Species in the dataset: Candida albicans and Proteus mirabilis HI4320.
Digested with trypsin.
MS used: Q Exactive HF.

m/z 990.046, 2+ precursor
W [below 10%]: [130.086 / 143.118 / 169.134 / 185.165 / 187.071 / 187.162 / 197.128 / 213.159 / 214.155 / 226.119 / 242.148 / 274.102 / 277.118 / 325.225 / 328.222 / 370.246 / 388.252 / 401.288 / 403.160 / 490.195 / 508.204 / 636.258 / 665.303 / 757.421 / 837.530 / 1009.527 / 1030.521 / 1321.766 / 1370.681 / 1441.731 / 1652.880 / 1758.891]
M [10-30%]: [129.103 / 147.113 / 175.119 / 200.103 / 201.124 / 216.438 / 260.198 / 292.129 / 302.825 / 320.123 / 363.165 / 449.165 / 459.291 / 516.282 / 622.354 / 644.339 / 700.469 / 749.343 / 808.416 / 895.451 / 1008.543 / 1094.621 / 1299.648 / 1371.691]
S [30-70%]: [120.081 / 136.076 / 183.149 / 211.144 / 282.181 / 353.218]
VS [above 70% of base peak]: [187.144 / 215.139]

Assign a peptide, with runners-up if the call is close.
TLLPLAAYQISGEYAQIK (0.99)

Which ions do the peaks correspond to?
{"y1-18": 129.10, "y1-17": 130.09, "imm(Y)": 136.08, "y1": 147.11, "a2": 187.14, "b2-18": 197.13, "b2": 215.14, "y2": 260.20, "internal-SGE": 274.10, "internal-PLA": 282.18, "b3": 328.22, "internal-PLAA": 353.22, "internal-AYQ": 363.17, "y3-18": 370.25, "y3": 388.25, "y4": 459.29, "internal-PLAAY": 516.28, "y5": 622.35, "internal-PLAAYQ": 644.34, "y7": 808.42, "y8": 895.45, "y9": 1008.54, "y11": 1299.65, "y12": 1370.68, "y12 iso1": 1371.69, "y13": 1441.73}

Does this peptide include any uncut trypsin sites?
The peptide contains none.

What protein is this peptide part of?
Delta-aminolevulinic acid dehydratase (hemB, B4EX90, Proteus mirabilis), residues 265 to 282.